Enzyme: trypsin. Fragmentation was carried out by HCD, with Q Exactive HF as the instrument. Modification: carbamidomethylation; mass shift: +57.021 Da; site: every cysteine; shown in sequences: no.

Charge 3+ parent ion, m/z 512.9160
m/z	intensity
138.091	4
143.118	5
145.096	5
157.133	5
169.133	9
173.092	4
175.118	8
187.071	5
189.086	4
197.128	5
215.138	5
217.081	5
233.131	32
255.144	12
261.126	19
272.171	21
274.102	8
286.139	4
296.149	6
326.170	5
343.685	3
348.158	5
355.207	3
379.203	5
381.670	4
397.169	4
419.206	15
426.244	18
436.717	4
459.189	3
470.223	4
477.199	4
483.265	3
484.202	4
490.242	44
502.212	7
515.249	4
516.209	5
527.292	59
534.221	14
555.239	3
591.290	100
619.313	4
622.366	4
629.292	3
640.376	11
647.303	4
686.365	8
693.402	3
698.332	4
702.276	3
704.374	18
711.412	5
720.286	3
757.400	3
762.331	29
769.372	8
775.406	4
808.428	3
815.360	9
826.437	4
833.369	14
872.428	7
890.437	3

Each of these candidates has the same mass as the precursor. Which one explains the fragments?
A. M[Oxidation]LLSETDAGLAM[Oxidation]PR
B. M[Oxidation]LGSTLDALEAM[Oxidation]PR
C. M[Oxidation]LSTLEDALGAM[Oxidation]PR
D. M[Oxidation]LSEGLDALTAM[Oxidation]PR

The answer is D, M[Oxidation]LSEGLDALTAM[Oxidation]PR.

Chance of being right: 99%
What each peak is: 175.12 y1+, 272.17 y2+, 419.21 y3+, 490.24 y4+, 591.29 y5+, 296.15 y5++, 704.37 y6+, 775.41 y7+, 890.44 y8+, 261.13 b2+, 348.16 b3+, 477.20 b4+, 534.22 b5+, 647.30 b6+, 762.33 b7+, 833.37 b8+, 255.14 y2-NH3+, 355.21 y3-CH4SO+, 426.24 y4-CH4SO+, 527.29 y5-CH4SO+, 640.38 y6-CH4SO+, 686.37 y6-H2O+, 343.69 y6-H2O++, 711.41 y7-CH4SO+, 757.40 y7-H2O+, 379.20 y7-H2O++, 826.44 y8-CH4SO+, 872.43 y8-H2O+, 436.72 y8-H2O++, 197.13 b2-CH4SO+, 459.19 b4-H2O+, 470.22 b5-CH4SO+, 516.21 b5-H2O+, 629.29 b6-H2O+, 698.33 b7-CH4SO+, 769.37 b8-CH4SO+, 815.36 b8-H2O+, 233.13 a2+, 619.31 a6+, 145.10 TA-CO internal, 173.09 TA internal, 187.07 EG internal, 189.09 SE-CO internal, 215.14 LT internal, 217.08 SE internal, 274.10 SEG internal, 286.14 GLD internal